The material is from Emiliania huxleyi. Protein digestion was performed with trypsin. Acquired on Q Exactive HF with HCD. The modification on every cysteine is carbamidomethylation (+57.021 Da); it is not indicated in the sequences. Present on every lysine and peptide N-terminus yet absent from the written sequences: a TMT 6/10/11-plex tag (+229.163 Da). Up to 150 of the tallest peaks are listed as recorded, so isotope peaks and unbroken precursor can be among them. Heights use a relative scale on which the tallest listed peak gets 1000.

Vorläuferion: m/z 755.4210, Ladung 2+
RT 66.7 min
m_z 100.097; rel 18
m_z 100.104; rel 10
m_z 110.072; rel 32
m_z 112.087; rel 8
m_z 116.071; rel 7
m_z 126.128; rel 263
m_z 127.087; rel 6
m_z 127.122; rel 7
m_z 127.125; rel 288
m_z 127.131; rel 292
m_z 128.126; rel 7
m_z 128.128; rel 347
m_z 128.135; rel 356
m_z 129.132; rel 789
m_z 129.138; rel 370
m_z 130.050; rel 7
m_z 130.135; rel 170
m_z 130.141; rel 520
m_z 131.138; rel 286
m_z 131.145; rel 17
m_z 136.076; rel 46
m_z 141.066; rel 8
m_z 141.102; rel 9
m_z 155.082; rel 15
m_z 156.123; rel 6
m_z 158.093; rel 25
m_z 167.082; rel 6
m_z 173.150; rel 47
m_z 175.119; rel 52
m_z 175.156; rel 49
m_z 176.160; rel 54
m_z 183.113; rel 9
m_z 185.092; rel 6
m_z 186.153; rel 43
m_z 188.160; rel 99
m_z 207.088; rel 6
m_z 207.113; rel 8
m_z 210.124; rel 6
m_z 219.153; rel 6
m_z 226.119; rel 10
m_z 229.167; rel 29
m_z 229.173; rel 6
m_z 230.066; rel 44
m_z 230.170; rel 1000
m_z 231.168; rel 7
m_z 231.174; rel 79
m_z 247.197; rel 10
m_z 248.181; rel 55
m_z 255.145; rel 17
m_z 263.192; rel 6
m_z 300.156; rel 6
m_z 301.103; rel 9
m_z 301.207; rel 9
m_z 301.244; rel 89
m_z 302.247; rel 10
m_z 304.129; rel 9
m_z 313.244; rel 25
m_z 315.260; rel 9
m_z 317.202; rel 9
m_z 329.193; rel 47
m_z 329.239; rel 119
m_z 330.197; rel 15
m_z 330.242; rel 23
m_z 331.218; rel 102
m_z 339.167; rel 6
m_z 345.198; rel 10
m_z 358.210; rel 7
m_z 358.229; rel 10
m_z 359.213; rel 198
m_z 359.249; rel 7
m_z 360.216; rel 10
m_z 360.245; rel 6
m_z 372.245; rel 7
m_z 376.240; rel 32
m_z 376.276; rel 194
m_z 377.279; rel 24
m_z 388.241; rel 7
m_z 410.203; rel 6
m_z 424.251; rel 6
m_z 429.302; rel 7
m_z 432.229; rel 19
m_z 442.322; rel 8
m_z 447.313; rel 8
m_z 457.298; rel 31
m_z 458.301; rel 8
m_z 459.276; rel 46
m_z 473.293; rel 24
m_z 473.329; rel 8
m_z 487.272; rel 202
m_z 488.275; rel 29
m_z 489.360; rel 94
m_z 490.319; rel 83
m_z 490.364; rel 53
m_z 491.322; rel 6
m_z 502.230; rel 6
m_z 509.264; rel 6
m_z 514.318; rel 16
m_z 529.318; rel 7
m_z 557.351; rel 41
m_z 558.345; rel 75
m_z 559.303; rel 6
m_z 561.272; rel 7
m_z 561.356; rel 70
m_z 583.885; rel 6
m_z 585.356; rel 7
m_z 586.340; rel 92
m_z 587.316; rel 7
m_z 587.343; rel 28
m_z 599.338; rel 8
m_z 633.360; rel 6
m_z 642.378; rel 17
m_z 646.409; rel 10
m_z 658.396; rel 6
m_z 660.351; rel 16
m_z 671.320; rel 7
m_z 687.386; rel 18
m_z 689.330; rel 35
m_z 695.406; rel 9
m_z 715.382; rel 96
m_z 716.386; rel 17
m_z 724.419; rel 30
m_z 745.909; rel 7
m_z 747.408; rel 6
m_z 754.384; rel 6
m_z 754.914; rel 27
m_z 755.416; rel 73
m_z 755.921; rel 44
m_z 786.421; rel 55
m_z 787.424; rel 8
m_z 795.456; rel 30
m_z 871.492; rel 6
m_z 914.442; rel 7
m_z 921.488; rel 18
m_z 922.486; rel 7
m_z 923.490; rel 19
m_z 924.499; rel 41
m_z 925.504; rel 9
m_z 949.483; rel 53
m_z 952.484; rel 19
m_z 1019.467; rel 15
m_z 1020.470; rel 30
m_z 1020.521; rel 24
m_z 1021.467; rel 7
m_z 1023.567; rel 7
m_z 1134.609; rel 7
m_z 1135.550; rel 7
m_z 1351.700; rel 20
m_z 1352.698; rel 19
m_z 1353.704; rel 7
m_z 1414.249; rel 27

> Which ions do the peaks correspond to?
376.28 = y1 +K | 490.32 = y2 +N | 561.36 = y3 +A | 724.42 = y4 +Y | 795.46 = y5 +A | 924.50 = y6 +E | 1023.57 = y7 +V | 359.21 = b1 +E | 487.27 = b2 +Q | 586.34 = b3 +V | 715.38 = b4 +E | 786.42 = b5 +A | 949.48 = b6 +Y | 1020.52 = b7 +A | 359.25 = y1-17 | 473.29 = y2-17 | 1134.61 = y8-17 | 331.22 = a1 | 459.28 = a2 | 558.35 = a3 | 687.39 = a4 | 921.49 = a6 | 755.42 = parent^2 | 300.16 = int VEA | 136.08 = imm. Y | 230.17 = cleaved tag | 126.13 = reporter | 127.12 = reporter | 127.13 = reporter | 127.13 = reporter | 128.13 = reporter | 128.13 = reporter | 128.14 = reporter | 129.13 = reporter | 129.14 = reporter | 130.14 = reporter | 130.14 = reporter | 131.14 = reporter | 131.15 = reporter | 231.17 = cleaved tag 13C | 360.22 = b1 13C | 377.28 = y1 13C | 488.28 = b2 13C | 491.32 = y2 13C | 587.34 = b3 13C | 716.39 = b4 13C | 755.92 = parent^2 13C | 787.42 = b5 13C | 922.49 = a6 13C | 925.50 = y6 13C

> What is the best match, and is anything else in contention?
EQVEAYANK
Match probability: 99%
Competing matches: none found

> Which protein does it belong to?
Succinate--CoA ligase [ADP-forming] subunit beta, mitochondrial (EMIHUDRAFT_436533, R1C2C0), residues 120 to 128.

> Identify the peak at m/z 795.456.
m/z 795.456: y5, the last 5 residues (AYANK), charge 1+.